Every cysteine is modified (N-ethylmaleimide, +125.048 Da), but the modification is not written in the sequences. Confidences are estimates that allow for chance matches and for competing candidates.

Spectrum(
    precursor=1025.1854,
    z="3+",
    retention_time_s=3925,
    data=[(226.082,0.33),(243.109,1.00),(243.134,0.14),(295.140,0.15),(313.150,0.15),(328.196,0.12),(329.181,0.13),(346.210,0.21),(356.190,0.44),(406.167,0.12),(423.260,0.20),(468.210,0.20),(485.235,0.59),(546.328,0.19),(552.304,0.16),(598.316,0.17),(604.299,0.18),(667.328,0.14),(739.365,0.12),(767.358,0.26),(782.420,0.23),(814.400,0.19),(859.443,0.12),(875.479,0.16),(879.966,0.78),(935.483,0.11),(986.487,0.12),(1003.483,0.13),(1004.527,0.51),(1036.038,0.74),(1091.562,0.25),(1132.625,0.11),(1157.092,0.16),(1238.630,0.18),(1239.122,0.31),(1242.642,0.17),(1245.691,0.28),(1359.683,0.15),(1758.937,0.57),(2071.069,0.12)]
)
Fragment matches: 346.210 [y3+] | 546.328 [y5+] | 875.479 [y8+] | 1004.527 [y9+] | 1132.625 [y10+] | 1245.691 [y11+] | 1758.937 [y16+] | 879.966 [y16++] | 2071.069 [y19+] | 1036.038 [y19++] | 1157.092 [y21++] | 1238.630 [y22++] | 1359.683 [y24++] | 243.109 [b2+] | 356.190 [b3+] | 485.235 [b4+] | 598.316 [b5+] | 1003.483 [b8+] | 329.181 [y3-NH3+] | 935.483 [y17-NH3++] | 1091.562 [y20-NH3++] | 226.082 [b2-NH3+] | 468.210 [b4-NH3+] | 328.196 [a3+] | 243.134 [int. LE] | 295.140 [int. QPS-H2O] | 313.150 [int. QPS] | 1239.122 [y22++ 13C]
Assignment: NQLEIYNQPSQPGPFDLKETEVTVQAK [0.99]
PTMs: none; Molecular formula: C136H213N35O46; Mass error: -2.0 ppm; Matched intensity: 81%; Bonds covered: 13 of 26; Protein: Dystrophin (Dmd, P11530); Position in protein: 2341-2367; Organism: Rattus norvegicus; Observed mass: 3072.534 Da; Residues the ladder does not order: N1-Q2, N7-Q8, P9-Q11, P12-D16, T20-V22, T23-V24, Q25-K27

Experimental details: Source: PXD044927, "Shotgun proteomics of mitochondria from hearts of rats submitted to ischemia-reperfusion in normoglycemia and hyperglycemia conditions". Sampled organism(s): Rattus norvegicus. Sample details: material: cardiac mitochondria; treatment: ex vivo ischemia-reperfusion; medium: hyperglycemic Krebs-Henseleit buffer. Proteins were proteolysed with trypsin. Data were collected on Q Exactive HF.